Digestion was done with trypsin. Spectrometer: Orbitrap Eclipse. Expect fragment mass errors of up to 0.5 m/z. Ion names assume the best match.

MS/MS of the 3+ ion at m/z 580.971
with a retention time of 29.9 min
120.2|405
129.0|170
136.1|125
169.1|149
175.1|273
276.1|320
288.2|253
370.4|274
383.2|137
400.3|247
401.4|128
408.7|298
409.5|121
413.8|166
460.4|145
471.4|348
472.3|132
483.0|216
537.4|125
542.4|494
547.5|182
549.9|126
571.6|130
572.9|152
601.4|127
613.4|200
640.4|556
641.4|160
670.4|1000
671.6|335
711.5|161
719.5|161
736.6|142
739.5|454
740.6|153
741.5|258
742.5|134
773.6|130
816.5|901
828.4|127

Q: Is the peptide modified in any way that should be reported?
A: None.

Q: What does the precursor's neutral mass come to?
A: It comes to 1739.891 Da, via (m/z − 1.00728) × 3.

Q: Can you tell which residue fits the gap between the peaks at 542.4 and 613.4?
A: Taking the difference yields 71.0, in agreement with alanine (A), residue mass 71.0.

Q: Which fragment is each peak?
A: 175.1 = y1, 400.3 = y3, 471.4 = y4, 542.4 = y5, 613.4 = y6, 670.4 = y7, 741.5 = y8, 828.4 = y9, 640.4 = b6, 739.5 = b7, 370.4 = b7++, 413.8 = b8++, 383.2 = y3-NH3, 472.3 = y4 13C, 641.4 = b6 13C, 740.6 = b7 13C, 742.5 = y8 13C

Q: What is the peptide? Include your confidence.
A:
* DRSPLAVSSSAGAAAPQR - 99%

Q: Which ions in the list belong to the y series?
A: y1, y3, y4, y5, y6, y7, y8 and y9.

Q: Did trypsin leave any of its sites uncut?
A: 1 found, after R2.

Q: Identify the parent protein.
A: Transmembrane protein (TGME49_261430, S8F4F9), residues 280 to 297.